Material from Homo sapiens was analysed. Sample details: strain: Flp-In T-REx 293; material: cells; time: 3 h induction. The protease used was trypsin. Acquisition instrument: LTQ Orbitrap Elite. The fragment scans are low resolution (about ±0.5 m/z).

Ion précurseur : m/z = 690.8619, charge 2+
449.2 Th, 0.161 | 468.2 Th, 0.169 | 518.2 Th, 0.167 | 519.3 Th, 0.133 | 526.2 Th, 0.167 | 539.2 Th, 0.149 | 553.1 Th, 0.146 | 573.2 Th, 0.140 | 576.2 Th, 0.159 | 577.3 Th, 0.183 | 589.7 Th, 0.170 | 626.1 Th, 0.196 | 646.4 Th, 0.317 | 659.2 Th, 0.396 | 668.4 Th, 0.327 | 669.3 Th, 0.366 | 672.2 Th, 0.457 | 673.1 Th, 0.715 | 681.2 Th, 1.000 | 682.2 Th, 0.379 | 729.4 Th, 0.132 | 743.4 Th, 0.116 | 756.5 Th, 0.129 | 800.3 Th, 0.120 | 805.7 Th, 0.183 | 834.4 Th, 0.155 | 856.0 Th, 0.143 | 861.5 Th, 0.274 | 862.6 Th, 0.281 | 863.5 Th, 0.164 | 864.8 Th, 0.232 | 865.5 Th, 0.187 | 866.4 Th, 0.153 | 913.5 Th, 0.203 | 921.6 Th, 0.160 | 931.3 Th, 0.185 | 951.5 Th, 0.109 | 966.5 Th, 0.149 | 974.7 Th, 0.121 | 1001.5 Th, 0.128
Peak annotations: -
Candidates, best first: unidentified